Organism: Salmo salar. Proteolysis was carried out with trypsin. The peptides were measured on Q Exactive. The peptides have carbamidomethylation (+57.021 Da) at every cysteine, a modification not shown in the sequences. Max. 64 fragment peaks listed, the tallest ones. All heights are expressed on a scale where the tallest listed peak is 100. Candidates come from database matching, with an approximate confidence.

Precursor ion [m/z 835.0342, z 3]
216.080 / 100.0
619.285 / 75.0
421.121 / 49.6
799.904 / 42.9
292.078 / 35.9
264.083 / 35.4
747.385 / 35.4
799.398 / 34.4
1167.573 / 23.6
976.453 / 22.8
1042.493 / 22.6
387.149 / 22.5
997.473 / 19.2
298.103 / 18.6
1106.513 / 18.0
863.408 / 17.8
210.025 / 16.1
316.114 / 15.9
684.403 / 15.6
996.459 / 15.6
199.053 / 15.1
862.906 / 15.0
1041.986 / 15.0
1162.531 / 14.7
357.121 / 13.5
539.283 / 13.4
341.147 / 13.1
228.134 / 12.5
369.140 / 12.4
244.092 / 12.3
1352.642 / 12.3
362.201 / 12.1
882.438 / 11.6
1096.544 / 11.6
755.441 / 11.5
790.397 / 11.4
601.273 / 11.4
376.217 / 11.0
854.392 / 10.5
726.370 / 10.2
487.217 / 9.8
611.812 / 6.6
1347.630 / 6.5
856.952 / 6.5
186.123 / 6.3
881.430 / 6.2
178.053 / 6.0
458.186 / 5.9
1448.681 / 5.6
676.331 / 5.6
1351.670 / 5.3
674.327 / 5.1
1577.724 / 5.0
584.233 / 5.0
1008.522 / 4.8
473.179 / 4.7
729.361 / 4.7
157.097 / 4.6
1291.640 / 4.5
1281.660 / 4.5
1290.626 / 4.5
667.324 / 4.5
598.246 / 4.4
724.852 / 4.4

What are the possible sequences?
CMEMNLFETGKWNDKPCSQK (prob. 99%)

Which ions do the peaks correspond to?
a2 (264.083); b2 (292.078); y3 (362.201); b3 (421.121); PCSQ internal (473.179); y5-H2O (601.273); y5 (619.285); y11++ (674.327); y12++ (724.852); y6-H2O (729.361); y6 (747.385); y14-NH3++ (854.392); y14++ (862.906); y14++ iso1 (863.408); y8 (976.453); y17++ (1041.986); y17++ iso1 (1042.493); y18++ (1106.513); y9 (1162.531); y10 (1290.626); y10 iso1 (1291.640); y11 (1347.630); y12 (1448.681); y13 (1577.724)

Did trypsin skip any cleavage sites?
Cleavage was missed after K11, for a total of 1.

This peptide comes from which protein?
Lectin (LOC106597314, A0A1S3QVR5), residues 147 to 166.

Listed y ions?
y3, y5, y6, y8, y9, y10, y11, y12, y13, y14, y17 and y18.